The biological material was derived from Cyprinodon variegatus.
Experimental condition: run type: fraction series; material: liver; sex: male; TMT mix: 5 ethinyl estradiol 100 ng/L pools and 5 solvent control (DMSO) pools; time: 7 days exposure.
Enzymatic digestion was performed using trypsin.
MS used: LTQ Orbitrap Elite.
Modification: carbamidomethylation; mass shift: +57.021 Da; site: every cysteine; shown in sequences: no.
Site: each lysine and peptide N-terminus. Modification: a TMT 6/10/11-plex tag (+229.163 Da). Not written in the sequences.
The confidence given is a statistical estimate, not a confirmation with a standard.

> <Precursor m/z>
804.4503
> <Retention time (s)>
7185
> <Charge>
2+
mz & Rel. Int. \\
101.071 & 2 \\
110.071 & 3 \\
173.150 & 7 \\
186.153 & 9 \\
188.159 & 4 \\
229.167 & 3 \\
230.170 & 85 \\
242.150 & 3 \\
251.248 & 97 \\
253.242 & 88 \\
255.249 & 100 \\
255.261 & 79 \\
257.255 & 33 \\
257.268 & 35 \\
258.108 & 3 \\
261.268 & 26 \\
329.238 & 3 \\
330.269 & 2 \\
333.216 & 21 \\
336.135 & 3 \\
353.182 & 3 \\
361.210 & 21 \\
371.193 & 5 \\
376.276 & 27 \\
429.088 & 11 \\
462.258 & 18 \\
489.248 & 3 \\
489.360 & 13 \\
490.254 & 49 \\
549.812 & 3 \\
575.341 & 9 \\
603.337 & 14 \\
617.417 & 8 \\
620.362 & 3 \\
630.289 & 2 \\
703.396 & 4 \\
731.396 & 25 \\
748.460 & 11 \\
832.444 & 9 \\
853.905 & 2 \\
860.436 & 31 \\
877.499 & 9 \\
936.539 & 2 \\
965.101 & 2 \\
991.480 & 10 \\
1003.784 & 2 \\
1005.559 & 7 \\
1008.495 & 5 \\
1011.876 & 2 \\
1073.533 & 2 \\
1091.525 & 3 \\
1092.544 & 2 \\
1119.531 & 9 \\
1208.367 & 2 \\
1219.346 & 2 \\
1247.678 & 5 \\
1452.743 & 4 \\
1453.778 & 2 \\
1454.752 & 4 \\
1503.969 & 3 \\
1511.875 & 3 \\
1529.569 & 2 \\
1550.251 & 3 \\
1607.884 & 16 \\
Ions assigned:
* 376.276 = y1+ +K
* 489.360 = y2+ +L
* 617.417 = y3+ +Q
* 748.460 = y4+ +M
* 877.499 = y5+ +E
* 1005.559 = y6+ +Q
* 1247.678 = y8+ +EI
* 361.210 = b1+ +M
* 490.254 = b2+ +E
* 603.337 = b3+ +I
* 731.396 = b4+ +Q
* 860.436 = b5+ +E
* 991.480 = b6+ +M
* 1119.531 = b7+ +Q
* 333.216 = a1+
* 462.258 = a2+
* 575.341 = a3+
* 703.396 = a4+
* 832.444 = a5+
* 1607.884 = precursor+
* 353.182 = EIQ-H2O internal
* 371.193 = EIQ internal
* 101.071 = immonium Q
* 230.170 = tag ion
Proposed sequence: MEIQEMQLK (firm)
Elemental formula: C64[13C]8H124N14[15N]2O20S2
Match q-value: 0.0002
Measured neutral mass: 1606.886 Da
Residues whose order the peaks leave open: none